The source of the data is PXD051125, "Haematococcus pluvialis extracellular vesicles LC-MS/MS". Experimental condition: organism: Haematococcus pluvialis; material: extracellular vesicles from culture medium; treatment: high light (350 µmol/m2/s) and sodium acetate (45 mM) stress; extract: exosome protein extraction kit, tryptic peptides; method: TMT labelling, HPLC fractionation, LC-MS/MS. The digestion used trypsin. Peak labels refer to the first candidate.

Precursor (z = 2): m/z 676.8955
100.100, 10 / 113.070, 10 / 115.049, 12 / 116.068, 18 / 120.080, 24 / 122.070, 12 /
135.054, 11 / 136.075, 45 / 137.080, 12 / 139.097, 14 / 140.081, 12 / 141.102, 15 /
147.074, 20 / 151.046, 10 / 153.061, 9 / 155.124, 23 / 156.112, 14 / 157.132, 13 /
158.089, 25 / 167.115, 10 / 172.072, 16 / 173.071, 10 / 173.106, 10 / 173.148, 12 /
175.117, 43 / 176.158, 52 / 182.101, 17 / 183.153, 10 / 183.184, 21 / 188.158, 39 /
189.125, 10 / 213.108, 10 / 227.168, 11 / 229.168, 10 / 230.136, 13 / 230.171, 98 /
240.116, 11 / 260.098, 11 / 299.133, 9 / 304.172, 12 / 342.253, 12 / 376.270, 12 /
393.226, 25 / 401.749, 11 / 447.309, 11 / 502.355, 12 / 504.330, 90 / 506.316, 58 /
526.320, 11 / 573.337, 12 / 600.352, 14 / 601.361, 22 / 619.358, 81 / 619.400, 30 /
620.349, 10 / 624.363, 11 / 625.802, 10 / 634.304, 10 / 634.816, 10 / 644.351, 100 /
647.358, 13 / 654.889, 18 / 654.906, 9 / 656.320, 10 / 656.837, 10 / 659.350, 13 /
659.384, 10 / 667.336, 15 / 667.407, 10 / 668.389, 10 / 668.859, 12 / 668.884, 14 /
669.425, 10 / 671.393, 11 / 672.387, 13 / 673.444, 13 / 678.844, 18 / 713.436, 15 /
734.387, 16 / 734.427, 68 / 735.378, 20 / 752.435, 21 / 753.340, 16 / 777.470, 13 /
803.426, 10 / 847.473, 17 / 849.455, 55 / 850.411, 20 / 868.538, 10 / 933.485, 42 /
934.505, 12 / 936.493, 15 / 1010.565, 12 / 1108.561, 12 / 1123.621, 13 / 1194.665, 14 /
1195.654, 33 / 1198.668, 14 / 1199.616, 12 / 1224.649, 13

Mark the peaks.
136.075 = immonium Y, 137.080 = immonium Y 13C, 230.171 = intact tag, 376.270 = y1, 393.226 = b1, 447.309 = y2, 504.330 = y3, 506.316 = b2, 619.358 = y4, 619.400 = b3, 668.389 = p-17^2+, 734.387 = y5, 734.427 = b4, 847.473 = y6, 849.455 = b5

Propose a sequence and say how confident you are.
{"[+229.1629]-YLLDN[+0.9840]GAK[+229.1629]": "99%"}

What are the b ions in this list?
b1, b2, b3, b4 and b5.

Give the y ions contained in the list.
y1, y2, y3, y4, y5 and y6.